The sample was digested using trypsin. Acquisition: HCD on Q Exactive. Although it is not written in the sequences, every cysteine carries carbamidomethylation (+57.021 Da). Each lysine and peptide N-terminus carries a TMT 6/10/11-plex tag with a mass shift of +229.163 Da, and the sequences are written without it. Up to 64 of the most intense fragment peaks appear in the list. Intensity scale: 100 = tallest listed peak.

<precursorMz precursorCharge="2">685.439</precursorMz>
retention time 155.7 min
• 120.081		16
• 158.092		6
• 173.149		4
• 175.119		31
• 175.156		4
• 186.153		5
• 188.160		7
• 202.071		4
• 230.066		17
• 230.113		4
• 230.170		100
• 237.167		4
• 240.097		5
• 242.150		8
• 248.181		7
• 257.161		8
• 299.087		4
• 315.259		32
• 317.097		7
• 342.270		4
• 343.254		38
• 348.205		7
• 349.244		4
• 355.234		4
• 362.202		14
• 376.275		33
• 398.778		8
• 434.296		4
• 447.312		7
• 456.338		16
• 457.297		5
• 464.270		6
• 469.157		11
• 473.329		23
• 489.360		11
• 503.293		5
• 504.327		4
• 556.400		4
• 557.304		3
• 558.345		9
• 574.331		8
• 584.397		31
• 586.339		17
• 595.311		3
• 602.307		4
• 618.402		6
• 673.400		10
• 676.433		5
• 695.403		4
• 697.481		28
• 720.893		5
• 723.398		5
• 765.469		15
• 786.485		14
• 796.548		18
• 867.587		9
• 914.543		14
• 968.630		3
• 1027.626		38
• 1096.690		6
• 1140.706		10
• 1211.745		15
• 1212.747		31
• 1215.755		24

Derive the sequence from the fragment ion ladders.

Taking the precursor at m/z 685.439 with its charge of 2+, we get a neutral mass of 1368.863 Da.

With water plus a proton (19.018) as the starting point, the y ladder from the C-terminus reads:
y1 175.119: +156.101 = R
y ion 503.293: +328.174 = residues left unassigned
y ion 574.331: +71.038 = A
y ion 673.400: +99.069 = V
y ion 786.485: +113.085 = L/I
y ion 914.543: +128.058 = Q
y ion 1027.626: +113.083 = L/I
Step from the last y ion to MH+: 342.24 = L/I with the terminal +229.16

b-ion ladder, read starting at the N-terminus, from a single proton (1.007):
b1 343.254: +342.247 = L/I with the terminal +229.16
b2 456.338: +113.084 = L/I
b3 584.397: +128.059 = Q
b4 697.481: +113.084 = L/I
b5 796.548: +99.067 = V
b6 867.587: +71.039 = A
b7 968.630: +101.043 = T
b ion 1096.690: +128.060 = possibly Q, or A + G (order not shown)
Between the last b ion and the whole peptide (MH+ - H2O): 255.17 = possibly R + V (order not shown)

From b 1096.690, y 175.119 and the neutral mass: 99.07 = V

Sequence with mass gaps: LLQLVAT<128.060>VR. Any L could be I.

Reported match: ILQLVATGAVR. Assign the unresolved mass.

128.060 = GA (calculated 128.059)
The peptide's calculated mass is 1368.866 Da.

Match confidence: high
Assigned peaks:
158.092	y1-NH3
175.119	y1
230.113	int ATG
230.170	tag ion
242.150	int LQ
257.161	y2-NH3
315.259	a1
343.254	b1
355.234	int LQL
456.338	b2
503.293	y5
556.400	a3
557.304	y6-NH3
574.331	y6
584.397	b3
673.400	y7
676.433	parent-H2O++
697.481	b4
786.485	y8
796.548	b5
867.587	b6
914.543	y9
968.630	b7
1027.626	y10
1096.690	b9